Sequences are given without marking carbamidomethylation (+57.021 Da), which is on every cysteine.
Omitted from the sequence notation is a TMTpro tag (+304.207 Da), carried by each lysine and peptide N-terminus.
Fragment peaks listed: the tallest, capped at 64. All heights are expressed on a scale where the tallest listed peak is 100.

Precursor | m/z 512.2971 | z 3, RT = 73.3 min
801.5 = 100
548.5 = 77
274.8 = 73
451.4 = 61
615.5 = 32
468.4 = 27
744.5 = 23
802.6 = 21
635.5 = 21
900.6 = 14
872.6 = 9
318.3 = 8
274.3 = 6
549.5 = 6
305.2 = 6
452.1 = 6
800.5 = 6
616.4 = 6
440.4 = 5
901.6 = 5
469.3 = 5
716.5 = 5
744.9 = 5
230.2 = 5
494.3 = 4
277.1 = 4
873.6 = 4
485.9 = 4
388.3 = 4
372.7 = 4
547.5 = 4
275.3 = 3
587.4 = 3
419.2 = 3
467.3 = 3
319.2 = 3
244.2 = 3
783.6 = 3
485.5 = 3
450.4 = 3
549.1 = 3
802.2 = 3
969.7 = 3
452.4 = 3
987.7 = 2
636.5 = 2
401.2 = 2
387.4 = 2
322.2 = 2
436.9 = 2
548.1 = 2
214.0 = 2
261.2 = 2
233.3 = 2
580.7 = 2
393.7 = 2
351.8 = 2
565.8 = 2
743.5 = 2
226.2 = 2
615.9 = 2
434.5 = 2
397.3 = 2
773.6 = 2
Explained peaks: 451.4 -> y1 +K; 548.5 -> y2 +P; 274.8 -> y2++; 635.5 -> y3 +S; 318.3 -> y3++; 468.4 -> b1 +Y; 615.5 -> b2 +F; 744.5 -> b3 +E; 801.5 -> b4 +G; 900.6 -> b5 +V; 987.7 -> b6 +S; 494.3 -> b6++; 440.4 -> a1; 587.4 -> a2; 872.6 -> a5; 469.3 -> b1 M+1; 636.5 -> y3 M+1; 901.6 -> b5 M+1
Top candidate: YFEGVSPK
Confidence: very high
Mods: only the fixed ones | Theoretical neutral mass: 1533.8688 Da | Bonds covered: 7 of 7 | Organism: Homo sapiens

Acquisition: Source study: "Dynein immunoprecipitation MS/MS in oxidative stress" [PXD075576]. The sample comes from Homo sapiens. Digestion protease: trypsin. Instrument and fragmentation method: Orbitrap Eclipse, HCD. Low-resolution MS/MS; allow 0.5 m/z on fragment masses.